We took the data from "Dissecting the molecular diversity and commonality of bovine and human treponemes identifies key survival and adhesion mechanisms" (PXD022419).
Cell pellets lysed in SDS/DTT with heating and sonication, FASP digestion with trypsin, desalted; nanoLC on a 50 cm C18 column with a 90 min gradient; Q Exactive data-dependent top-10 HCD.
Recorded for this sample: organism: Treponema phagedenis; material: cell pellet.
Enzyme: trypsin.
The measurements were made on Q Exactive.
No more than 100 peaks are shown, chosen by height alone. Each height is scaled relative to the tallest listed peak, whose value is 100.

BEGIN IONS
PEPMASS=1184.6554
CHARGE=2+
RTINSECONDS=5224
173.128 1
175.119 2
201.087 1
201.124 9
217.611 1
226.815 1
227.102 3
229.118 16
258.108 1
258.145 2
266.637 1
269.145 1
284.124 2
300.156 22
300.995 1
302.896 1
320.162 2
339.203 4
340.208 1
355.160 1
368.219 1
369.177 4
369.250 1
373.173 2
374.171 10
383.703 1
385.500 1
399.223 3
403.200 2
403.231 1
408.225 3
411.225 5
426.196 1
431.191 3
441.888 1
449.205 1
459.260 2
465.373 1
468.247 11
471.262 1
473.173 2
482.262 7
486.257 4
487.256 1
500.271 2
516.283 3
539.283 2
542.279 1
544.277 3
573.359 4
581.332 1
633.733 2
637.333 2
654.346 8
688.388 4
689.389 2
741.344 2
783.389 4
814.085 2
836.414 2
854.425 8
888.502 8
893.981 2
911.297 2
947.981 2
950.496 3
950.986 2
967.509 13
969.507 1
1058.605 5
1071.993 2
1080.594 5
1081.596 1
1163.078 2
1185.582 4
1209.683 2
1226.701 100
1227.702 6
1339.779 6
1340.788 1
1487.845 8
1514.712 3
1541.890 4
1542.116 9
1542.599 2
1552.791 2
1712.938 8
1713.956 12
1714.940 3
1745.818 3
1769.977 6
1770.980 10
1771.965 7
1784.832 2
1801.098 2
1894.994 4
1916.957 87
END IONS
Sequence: DIAVSLGPEFIPAGLSIDEALIK, 99%
Formula: C109H178N24O34 | Intensity explained: 50% | Neutral mass: 2367.296 Da | Order not shown by the fragments: D1-I2, P8-F10, P12-A13, G14-L15, S16-I17, E19-K23
What each peak is: 201.087 is internal EA, 201.124 is a2, 227.102 is internal PE, 229.118 is b2, 258.145 is internal AVS, 284.124 is internal GPE, 300.156 is b3, 339.203 is internal IPAG, 340.208 is internal IPAG 13C, 374.171 is internal PEF, 399.223 is b4, 431.191 is internal GPEF, 468.247 is b5-H2O, 486.257 is b5, 487.256 is internal PEFI, 573.359 is y5, 581.332 is b6-H2O, 688.388 is y6, 689.389 is y6 13C, 888.502 is y8, 1058.605 is y10, 1209.683 is y12-NH3, 1226.701 is y12, 1227.702 is y12 13C, 1339.779 is y13, 1340.788 is y13 13C, 1712.938 is y16, 1713.956 is y16 13C, 1769.977 is y17, 1770.980 is y17 13C